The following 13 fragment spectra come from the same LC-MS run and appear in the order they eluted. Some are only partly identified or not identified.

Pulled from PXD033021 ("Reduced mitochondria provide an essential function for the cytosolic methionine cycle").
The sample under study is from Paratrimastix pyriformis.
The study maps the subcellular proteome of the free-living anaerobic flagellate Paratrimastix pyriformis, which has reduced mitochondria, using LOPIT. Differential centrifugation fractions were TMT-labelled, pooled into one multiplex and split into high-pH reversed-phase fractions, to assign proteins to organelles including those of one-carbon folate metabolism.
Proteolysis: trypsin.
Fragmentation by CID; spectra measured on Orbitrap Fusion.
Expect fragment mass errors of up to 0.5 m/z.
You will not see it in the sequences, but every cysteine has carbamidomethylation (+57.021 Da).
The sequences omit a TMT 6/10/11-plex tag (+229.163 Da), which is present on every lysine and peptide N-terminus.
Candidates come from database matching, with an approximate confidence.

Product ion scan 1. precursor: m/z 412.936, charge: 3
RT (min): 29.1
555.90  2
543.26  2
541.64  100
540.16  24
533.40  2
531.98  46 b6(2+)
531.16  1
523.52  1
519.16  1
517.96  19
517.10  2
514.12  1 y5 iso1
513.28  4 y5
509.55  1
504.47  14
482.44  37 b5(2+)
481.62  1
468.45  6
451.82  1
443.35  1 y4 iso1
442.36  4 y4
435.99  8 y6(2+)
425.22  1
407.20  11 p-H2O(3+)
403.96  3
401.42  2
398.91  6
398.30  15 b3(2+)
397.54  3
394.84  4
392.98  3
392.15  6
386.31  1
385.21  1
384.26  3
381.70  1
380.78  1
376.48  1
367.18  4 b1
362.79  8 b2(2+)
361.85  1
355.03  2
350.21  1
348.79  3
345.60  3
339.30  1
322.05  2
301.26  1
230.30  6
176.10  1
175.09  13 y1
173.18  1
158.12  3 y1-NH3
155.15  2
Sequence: HKAPAVR [probable]

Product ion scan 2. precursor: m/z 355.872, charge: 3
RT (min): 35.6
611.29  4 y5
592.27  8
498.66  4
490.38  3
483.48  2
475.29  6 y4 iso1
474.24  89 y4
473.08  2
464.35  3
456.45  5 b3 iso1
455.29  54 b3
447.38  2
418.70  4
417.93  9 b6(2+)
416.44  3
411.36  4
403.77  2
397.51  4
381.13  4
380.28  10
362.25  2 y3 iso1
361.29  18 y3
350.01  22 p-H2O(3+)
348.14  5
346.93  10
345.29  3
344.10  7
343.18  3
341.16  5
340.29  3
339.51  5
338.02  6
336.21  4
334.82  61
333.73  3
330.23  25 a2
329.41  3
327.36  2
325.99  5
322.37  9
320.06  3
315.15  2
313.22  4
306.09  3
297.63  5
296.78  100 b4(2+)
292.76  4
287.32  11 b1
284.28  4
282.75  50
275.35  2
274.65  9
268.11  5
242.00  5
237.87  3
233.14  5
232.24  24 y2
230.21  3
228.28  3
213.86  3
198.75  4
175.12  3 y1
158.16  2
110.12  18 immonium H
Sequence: GAPHLEGR [probable]

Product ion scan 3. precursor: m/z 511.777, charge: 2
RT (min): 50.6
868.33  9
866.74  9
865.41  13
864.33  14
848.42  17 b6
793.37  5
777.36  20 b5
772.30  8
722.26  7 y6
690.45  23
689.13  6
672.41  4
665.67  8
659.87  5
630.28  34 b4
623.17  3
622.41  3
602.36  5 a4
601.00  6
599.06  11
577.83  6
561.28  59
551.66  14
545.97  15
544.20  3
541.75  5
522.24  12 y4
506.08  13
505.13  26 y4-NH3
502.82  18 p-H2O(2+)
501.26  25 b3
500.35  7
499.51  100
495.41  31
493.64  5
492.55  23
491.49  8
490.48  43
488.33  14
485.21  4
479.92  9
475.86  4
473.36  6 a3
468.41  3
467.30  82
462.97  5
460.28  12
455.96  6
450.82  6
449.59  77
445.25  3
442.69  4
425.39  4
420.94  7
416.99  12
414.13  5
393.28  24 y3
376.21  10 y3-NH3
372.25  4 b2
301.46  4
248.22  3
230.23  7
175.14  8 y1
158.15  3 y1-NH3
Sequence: AAEEFAR [favoured]

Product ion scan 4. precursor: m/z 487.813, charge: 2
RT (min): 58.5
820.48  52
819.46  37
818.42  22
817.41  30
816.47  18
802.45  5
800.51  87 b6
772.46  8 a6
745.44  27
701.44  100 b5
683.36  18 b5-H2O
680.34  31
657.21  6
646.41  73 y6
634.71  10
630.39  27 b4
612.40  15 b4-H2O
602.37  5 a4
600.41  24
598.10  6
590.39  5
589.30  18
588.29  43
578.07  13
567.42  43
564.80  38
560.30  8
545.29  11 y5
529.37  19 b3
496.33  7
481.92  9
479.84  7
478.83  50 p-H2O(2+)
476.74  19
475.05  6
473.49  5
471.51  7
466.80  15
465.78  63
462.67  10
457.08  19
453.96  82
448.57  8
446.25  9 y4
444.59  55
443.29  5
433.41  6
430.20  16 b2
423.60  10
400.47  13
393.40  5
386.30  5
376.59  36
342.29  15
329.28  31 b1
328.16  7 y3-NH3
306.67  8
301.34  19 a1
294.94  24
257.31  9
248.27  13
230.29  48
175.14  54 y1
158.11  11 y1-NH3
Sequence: VTVTAVR [probable]

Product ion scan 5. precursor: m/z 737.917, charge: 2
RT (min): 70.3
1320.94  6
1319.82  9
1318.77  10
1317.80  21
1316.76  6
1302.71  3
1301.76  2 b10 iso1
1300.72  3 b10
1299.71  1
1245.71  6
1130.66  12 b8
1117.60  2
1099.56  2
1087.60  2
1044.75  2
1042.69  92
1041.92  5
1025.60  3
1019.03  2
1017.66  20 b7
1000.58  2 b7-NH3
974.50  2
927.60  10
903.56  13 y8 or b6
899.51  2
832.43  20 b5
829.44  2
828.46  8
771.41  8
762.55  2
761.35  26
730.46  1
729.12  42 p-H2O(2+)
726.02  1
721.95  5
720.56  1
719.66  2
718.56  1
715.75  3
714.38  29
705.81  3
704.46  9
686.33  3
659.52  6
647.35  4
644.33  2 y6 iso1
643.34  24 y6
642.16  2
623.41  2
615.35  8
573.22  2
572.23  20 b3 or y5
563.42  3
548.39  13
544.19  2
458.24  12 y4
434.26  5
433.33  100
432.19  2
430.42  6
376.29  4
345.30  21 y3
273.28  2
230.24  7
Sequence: ENVLM[Oxidation]ANLVAR [favoured]

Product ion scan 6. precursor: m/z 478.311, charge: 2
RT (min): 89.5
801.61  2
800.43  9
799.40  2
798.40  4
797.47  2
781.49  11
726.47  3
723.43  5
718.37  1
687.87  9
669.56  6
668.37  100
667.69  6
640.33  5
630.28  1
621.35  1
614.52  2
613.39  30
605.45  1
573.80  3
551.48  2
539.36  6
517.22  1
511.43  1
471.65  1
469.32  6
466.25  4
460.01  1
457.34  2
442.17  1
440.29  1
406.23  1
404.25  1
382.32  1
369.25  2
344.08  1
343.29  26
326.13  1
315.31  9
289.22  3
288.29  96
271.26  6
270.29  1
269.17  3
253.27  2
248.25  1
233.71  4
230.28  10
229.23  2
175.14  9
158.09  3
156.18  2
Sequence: no confident match

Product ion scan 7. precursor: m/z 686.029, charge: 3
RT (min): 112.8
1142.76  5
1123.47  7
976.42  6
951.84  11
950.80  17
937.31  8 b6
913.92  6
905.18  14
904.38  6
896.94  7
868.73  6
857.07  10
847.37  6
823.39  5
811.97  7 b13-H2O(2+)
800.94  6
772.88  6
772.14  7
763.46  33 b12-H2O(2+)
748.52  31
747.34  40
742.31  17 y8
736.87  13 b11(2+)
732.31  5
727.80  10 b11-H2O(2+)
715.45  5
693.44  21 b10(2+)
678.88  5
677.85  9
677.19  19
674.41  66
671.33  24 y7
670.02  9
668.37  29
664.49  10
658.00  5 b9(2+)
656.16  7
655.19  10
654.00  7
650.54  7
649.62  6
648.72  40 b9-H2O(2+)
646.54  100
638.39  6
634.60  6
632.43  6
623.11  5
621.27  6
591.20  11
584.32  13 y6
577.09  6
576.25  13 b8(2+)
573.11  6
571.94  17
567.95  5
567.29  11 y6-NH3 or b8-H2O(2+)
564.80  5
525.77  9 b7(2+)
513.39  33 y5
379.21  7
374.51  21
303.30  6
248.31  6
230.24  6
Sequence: LYEACALTYASAPAAVR [probable]

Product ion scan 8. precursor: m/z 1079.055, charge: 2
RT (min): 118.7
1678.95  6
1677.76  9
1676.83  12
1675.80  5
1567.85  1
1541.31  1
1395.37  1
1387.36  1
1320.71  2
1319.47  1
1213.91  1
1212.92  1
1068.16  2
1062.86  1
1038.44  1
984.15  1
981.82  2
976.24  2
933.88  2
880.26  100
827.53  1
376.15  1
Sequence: no peptide assigned

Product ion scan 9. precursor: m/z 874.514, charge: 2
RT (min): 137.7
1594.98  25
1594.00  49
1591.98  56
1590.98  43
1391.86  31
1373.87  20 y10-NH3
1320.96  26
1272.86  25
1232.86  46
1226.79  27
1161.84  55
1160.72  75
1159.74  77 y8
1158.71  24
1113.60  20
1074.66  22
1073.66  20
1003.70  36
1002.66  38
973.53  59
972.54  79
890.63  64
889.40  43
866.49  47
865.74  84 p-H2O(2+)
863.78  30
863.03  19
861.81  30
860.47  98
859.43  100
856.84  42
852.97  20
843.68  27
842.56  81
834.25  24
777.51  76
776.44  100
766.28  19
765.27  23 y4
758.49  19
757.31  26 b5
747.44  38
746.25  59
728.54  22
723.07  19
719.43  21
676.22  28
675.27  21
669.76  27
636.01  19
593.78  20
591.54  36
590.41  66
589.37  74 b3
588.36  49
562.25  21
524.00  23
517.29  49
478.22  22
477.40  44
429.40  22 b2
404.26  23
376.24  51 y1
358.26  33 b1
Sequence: QACPALLELFK [uncertain]

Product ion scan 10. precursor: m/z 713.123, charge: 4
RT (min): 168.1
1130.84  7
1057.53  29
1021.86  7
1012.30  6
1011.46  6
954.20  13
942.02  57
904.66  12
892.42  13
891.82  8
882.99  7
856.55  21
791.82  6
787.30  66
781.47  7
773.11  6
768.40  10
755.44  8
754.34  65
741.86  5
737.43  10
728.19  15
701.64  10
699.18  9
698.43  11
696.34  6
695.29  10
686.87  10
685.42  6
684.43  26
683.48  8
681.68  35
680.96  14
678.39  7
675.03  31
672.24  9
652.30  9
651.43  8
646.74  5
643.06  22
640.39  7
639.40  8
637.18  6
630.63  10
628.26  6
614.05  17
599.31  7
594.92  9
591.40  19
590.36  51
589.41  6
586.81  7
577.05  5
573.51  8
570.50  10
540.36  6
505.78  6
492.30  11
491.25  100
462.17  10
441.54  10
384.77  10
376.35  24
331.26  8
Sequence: unknown

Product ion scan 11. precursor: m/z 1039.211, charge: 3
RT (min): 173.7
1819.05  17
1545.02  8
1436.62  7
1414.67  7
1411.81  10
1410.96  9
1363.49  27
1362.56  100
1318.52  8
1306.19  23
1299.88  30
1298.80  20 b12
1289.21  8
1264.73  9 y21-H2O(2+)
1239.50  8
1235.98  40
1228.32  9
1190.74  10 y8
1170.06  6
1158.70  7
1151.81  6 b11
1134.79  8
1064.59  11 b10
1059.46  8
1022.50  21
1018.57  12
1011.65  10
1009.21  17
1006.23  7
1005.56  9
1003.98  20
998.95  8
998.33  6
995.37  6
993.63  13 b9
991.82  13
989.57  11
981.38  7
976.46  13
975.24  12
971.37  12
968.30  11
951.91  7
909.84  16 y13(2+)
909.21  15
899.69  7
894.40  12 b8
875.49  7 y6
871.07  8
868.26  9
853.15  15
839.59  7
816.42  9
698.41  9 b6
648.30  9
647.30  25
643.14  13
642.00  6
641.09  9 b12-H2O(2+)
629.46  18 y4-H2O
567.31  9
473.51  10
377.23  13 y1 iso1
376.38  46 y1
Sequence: DGAPAGPVVASFPFYGYWEDIGTIK [secure]

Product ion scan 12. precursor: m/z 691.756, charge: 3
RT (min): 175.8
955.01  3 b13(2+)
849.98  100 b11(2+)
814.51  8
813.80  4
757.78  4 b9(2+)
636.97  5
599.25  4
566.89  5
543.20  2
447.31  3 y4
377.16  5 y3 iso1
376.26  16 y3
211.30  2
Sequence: EKFPINLNVLAPLF [probable]

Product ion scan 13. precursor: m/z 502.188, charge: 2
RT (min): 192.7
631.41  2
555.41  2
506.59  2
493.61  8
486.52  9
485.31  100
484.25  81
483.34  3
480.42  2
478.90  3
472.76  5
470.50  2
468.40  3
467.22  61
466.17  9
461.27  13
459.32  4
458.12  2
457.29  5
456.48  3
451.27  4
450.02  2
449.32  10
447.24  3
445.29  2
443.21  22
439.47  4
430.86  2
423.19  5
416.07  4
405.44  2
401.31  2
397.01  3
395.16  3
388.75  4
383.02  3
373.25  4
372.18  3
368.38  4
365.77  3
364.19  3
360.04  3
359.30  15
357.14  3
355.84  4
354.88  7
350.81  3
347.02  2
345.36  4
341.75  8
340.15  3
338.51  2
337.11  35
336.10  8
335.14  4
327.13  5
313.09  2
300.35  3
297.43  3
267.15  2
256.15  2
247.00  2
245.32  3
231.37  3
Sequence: unidentified